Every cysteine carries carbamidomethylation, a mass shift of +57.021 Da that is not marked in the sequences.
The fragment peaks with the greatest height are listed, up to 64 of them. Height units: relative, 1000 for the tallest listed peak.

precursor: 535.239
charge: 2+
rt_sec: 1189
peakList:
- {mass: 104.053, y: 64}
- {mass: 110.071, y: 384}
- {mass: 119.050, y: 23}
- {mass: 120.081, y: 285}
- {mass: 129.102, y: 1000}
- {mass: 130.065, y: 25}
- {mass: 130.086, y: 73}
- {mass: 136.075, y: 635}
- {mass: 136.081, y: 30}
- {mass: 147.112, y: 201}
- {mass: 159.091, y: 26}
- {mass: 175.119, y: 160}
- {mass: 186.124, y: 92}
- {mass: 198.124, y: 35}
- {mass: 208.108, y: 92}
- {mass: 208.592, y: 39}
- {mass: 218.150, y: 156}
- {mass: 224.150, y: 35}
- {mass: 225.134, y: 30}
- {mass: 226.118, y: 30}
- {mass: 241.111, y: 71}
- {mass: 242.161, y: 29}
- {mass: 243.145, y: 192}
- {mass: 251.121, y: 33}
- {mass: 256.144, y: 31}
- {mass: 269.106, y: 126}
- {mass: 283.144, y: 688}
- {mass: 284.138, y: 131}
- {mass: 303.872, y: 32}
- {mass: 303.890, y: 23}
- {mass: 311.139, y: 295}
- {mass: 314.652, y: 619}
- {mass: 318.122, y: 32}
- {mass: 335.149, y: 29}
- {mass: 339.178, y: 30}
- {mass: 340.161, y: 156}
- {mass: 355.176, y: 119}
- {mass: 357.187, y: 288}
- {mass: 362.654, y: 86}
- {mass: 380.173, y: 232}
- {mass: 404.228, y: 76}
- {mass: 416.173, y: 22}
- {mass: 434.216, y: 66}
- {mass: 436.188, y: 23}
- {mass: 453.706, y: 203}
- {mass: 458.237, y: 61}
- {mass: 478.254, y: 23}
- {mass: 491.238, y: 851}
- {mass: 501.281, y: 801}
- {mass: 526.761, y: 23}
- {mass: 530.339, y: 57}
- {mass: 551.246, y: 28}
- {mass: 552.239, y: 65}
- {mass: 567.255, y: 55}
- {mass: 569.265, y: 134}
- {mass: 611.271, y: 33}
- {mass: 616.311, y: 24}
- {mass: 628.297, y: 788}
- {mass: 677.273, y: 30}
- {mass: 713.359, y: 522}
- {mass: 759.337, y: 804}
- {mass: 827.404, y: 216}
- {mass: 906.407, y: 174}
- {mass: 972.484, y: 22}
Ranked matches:
  YFMHGVCR	99%
Modifications: only the fixed ones
Calculated monoisotopic mass: 1068.4633 Da
Intensity explained: 56%
From protein: E3 ubiquitin-protein ligase makorin-2 (MKRN2, Q9H000)
Protein's organism: Homo sapiens
Observed mass: 1068.463 Da
Assignments: 104.053 -> imm M, 110.071 -> imm H, 120.081 -> imm F, 136.075 -> imm Y, 175.119 -> y_1, 241.111 -> internal MH-CO, 269.106 -> internal MH, 283.144 -> a_2, 311.139 -> b_2, 314.652 -> y_5 2+, 318.122 -> y_2-NH3, 335.149 -> y_2, 380.173 -> y_6 2+, 416.173 -> internal FMH, 434.216 -> y_3, 453.706 -> y_7 2+, 491.238 -> y_4, 611.271 -> y_5-NH3, 628.297 -> y_5, 759.337 -> y_6, 906.407 -> y_7

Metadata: The origin of the sample is Homo sapiens. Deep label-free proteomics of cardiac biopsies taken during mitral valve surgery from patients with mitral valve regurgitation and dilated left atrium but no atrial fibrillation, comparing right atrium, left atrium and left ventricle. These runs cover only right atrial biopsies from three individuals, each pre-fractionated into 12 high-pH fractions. Recorded for this sample: material: right atrium biopsy; clinical group: mitral valve regurgitation; fraction: 4. Digested with trypsin. Recorded with HCD fragmentation (instrument: Q Exactive).